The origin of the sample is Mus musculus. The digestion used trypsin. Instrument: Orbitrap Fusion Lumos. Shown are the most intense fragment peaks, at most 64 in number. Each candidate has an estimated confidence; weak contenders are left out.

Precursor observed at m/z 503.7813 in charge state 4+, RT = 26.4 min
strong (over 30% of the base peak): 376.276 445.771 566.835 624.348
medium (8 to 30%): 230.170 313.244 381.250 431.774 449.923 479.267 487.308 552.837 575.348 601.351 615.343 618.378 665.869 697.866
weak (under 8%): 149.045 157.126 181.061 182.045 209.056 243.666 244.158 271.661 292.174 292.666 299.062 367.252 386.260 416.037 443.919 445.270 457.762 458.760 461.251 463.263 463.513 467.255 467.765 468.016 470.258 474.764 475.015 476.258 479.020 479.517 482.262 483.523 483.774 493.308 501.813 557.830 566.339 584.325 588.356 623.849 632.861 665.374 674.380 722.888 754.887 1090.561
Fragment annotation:
- y1 +K(+229.16), 376.276
- y3 +NQ, 618.378
- b3 2+ +(+229.16)-SSK(+229.16), 381.250
- b4 2+ +E, 445.771
- b6 2+ +LE, 566.835
- b7 2+ +D, 624.348
- b8 2+ +M(+15.99), 697.866
- b9 2+ +N, 754.887
- y2-NH3, 487.308
- y2-NH3 2+, 244.158
- y3-NH3, 601.351
- b5-H2O 2+, 493.308
- b6-H2O 2+, 557.830
- b7-H2O 2+, 615.343
- intact tag, 230.170
Potential peptides:
1. (+229.16)-SSK(+229.16)ELEDM(+15.99)NQK(+229.16) (confidence 0.98)
Mods: a TMT 6/10/11-plex tag on the N-terminus, a TMT 6/10/11-plex tag on K3, oxidation on M8 and a TMT 6/10/11-plex tag on K11; Formula: C76[13C]12H149N18[15N]3O29S; Precursor error: +4.8 ppm; Explained intensity: 62%; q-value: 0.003; From protein: Troponin I, fast skeletal muscle (Tnni2, P13412); Residues the ladder does not order: S1-K3, L5-E6